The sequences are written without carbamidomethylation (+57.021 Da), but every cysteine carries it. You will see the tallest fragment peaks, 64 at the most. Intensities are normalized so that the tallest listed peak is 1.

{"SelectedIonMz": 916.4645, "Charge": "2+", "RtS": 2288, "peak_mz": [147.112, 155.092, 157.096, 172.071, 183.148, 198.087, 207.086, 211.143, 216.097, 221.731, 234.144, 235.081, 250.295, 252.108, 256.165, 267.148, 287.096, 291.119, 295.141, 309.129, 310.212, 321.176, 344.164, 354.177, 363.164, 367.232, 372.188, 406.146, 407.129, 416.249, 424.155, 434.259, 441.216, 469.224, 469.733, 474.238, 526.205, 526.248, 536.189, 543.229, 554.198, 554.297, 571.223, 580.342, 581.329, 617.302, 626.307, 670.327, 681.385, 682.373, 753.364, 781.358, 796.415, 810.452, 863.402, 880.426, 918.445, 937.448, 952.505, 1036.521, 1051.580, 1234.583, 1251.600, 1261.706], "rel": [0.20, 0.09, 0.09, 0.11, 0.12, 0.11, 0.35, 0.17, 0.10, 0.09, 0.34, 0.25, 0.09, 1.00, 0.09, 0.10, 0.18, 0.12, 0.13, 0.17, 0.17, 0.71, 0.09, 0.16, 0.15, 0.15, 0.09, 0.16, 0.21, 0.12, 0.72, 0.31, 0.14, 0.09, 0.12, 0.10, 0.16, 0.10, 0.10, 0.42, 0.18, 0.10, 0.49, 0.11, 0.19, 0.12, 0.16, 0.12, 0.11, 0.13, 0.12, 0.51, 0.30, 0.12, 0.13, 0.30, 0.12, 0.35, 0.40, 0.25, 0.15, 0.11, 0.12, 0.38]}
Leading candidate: HNGDFPIVGVNTFLSSK (almost certain, 98%)
Formula: C83H126N22O25
Theoretical neutral mass: 1830.9264 Da
Mass error: -6.5 ppm
Matched intensity: 82%
Bond coverage: 14 of 16
Protein match: Fused isobutyryl-CoA mutase (icmF, A5FHG1)
Measured neutral mass: 1830.914 Da
Order not fixed by the main ion series: H1-N2, P6-I7
Matched peaks: 147.112 [y1], 157.096 [internal VG], 172.071 [internal NG], 183.148 [internal PI-28], 198.087 [internal NT-18], 211.143 [internal PI], 216.097 [internal NT], 234.144 [y2], 235.081 [b2-17], 252.108 [b2], 256.165 [internal VGV], 287.096 [internal NGD], 291.119 [b3-18], 309.129 [b3], 310.212 [internal PIV], 321.176 [y3], 363.164 [internal NTF], 367.232 [internal PIVG], 372.188 [internal GVNT], 406.146 [b4-18], 407.129 [b4-17], 416.249 [y4-18], 424.155 [b4], 434.259 [y4], 469.224 [b9^2], 543.229 [a5], 554.198 [b5-17], 571.223 [b5], 580.342 [internal PIVGVN], 581.329 [y5], 617.302 [b12-18^2], 626.307 [b12^2], 682.373 [y6], 753.364 [a7], 781.358 [b7], 796.415 [y7], 863.402 [b8-17], 880.426 [b8], 937.448 [b9], 952.505 [y9], 1036.521 [b10], 1051.580 [y10], 1234.583 [b12-17], 1251.600 [b12], 1261.706 [y12]

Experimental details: The biological source of the sample is Flavobacterium johnsoniae UW101. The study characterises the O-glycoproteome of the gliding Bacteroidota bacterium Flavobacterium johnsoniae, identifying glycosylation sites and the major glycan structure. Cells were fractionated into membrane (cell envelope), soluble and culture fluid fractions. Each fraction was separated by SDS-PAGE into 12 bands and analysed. Experimental condition: strain: UW101; material: soluble fraction; extract: SDS-PAGE gel bands, trypsin digest. Proteolysis was carried out with trypsin. MS/MS acquired on Orbitrap Fusion Lumos.